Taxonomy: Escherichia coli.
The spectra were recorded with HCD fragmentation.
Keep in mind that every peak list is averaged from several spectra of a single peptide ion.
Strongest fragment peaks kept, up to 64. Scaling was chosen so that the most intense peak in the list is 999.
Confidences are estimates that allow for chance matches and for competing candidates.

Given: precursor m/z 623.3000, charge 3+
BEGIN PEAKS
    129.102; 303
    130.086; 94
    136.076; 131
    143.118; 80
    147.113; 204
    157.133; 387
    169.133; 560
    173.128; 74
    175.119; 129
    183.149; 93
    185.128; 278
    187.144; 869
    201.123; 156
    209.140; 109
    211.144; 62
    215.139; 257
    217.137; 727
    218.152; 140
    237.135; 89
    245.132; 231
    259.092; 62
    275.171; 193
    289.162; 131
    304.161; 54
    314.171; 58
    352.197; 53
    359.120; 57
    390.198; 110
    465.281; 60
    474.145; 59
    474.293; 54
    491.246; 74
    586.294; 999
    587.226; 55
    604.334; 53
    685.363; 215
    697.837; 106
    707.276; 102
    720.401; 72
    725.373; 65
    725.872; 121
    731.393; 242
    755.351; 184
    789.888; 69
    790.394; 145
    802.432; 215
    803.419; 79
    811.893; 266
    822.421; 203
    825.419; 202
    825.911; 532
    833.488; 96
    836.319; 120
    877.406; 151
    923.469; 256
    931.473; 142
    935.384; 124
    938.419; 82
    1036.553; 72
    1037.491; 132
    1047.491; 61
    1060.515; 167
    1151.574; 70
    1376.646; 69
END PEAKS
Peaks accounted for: y(1) (175.119), y(2) (289.162), y(5) (586.294), y(6) (685.363), y(7) (822.421), y(8) (923.469), y(9) (1036.553), y(10) (1151.574), b(2) (245.132), a(2) (217.137), int. ITH (352.197)
Call: IMLDN[+0.9840]EDITHVPAENR (confidence 99%)
Formula: C78H126N22O29S
Matched intensity: 27%
From protein: Spermidine/putrescine import ATP-binding protein PotA (potA, P69874)
Protein's organism: Escherichia coli
Residues the ladder does not order: I1-M2, L3-E6, P12-E14